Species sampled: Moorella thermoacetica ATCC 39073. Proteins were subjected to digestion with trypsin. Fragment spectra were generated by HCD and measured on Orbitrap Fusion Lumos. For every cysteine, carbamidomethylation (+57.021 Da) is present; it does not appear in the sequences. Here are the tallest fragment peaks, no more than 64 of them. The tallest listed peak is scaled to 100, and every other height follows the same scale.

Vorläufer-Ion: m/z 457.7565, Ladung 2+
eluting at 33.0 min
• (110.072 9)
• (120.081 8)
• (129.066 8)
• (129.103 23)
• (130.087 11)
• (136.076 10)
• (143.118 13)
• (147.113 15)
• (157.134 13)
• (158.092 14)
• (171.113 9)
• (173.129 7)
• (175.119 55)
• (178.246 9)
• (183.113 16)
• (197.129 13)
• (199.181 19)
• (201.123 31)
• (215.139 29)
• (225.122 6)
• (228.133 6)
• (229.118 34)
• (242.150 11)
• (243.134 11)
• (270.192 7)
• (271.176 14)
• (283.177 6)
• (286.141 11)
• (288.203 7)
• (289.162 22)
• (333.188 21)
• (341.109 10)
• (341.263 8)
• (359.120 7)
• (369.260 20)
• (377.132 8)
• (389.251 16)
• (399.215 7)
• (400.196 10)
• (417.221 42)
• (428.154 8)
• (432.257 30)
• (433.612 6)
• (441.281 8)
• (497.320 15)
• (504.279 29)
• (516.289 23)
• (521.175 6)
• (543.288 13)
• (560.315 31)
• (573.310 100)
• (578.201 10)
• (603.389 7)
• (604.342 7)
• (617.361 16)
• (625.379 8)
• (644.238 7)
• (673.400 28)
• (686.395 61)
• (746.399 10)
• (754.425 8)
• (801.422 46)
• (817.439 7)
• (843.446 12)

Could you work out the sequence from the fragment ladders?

The precursor's neutral mass is 913.498 Da, given m/z 457.7565 and charge 2+.

y series | from C-terminus | start H2O + H+ (19.018):
y1 175.119: +156.101 = R
y 289.162: +114.043 = possibly N, or G + G
y 417.221: +128.059 = Q
y 516.289: +99.068 = V
y 573.310: +57.021 = G
y 686.395: +113.085 = L/I
y 801.422: +115.027 = D
Final y -> MH+: 113.08 = L/I

Reading, N- to C-terminus: LDLGVQ[114.043 Da]R (unresolved stretches are given as masses). L stands for leucine or isoleucine, which have the same mass.

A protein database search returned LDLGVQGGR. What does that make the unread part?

114.043: GG, 114.043 by calculation
Peptide mass: 913.498 Da (calculated).

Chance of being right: 99%
What each peak is:
143.12: internal LG-CO
158.09: y1-NH3
171.11: internal LG
175.12: y1
201.12: a2
228.13: internal VQ
229.12: b2
286.14: internal DLG
289.16: y3
400.20: y4-NH3
417.22: y4
516.29: y5
573.31: y6
686.40: y7
801.42: y8
Looks chimeric with: ELLQVASR (2+), giving b2 243.13, y3 333.19, y4 432.26, y5 560.32, y6 673.40